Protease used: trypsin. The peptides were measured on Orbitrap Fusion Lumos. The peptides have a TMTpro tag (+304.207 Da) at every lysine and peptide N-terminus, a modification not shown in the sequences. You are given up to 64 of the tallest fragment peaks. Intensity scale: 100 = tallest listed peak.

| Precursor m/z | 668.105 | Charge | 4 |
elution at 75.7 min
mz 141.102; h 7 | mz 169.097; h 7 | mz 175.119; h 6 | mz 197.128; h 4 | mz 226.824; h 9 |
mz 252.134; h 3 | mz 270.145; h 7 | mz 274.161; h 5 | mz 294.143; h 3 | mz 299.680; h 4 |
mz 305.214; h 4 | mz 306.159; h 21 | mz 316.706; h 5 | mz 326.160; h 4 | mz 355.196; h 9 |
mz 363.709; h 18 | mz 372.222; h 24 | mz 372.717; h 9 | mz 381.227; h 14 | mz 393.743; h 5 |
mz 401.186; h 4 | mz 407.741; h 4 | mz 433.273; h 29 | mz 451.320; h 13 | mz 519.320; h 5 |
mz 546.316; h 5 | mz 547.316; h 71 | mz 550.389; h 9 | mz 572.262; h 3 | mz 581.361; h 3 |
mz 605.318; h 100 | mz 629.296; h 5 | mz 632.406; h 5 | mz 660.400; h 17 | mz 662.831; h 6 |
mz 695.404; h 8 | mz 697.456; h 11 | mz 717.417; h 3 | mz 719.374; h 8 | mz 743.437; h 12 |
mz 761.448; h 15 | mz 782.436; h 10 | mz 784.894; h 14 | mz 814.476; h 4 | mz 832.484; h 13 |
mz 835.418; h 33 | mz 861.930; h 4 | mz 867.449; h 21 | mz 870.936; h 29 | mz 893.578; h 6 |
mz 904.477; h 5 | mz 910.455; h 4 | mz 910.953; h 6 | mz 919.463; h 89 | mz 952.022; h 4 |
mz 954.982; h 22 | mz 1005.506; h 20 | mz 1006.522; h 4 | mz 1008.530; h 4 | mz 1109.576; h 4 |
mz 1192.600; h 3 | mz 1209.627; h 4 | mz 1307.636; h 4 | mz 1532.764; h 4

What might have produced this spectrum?
QNLTAPATMIDWRPVVHEMR (99%)

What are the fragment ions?
internal-AP-CO 141.102
internal-AP 169.097
y1 175.119
internal-PV 197.128
internal-TAP-H2O 252.134
internal-TAP 270.145
whole tag 305.214
y2 306.159
internal-PATM 401.186
b1 433.273
a2 519.320
b2 547.316
y4 572.262
y9 2+ 605.318
internal-PATMID 629.296
a3 632.406
b3 660.400
y10 2+ 662.831
y11 2+ 719.374
b4-H2O 743.437
b4 761.448
y12 2+ 784.894
b5-H2O 814.476
b5 832.484
y13 2+ 835.418
y14-H2O 2+ 861.930
y7 867.449
y14 2+ 870.936
y15-H2O 2+ 910.455
y15-NH3 2+ 910.953
y15 2+ 919.463
y16 2+ 954.982
y17 2+ 1005.506
y8-NH3 1006.522
y9-NH3 1192.600
y9 1209.627
y10-NH3 1307.636
Another precursor seems to contribute: YLNSPETPVFVK (3+), giving y1 451.320, y2 550.389, b2 581.361, b3 695.404, y3 697.456, b4 782.436, y5 893.578, b6 1008.530, b7 1109.576